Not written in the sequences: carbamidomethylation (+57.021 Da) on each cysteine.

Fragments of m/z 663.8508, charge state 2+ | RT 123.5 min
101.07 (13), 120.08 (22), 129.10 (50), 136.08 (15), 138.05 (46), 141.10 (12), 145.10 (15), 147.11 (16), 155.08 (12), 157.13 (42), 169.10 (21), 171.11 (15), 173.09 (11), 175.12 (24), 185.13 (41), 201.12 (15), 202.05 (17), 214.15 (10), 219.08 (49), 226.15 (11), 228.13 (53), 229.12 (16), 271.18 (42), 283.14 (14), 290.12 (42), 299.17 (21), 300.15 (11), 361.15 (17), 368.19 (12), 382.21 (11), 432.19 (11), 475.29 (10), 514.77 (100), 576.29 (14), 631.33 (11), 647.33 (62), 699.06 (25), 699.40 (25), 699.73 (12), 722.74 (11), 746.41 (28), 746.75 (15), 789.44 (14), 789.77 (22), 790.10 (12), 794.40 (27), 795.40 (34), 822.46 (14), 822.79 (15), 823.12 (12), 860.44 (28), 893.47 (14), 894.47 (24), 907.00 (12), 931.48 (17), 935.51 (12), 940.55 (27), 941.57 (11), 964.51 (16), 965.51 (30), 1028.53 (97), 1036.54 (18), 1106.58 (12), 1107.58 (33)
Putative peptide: LGGAPANVACGLAR (prob. 99%)
Modified residues: only the fixed ones; Formula: C55H95N19O17S; Theoretical neutral mass: 1325.6874 Da; Cleavages seen: 8 of 13; Measured neutral mass: 1325.687 Da
Matched peaks: b2 = 171.11, y1 = 175.12, b3 = 228.13, a4 = 271.18, int PAN = 283.14, b4 = 299.17, int PANV = 382.21, y10^2+ = 514.77, y5 = 576.29, y6 = 647.33, y8 = 860.44, y9 = 931.48, y10 = 1028.53

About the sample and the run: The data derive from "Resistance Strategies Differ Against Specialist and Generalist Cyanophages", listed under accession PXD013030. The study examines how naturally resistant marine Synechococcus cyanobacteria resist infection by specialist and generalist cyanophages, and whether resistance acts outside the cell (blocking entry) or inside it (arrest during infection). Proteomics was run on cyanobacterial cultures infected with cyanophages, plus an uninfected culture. Recorded for this sample: organism: Synechococcus; treatment: cyanophage infection. Proteins were subjected to digestion with trypsin. Instrument: Q Exactive, HCD.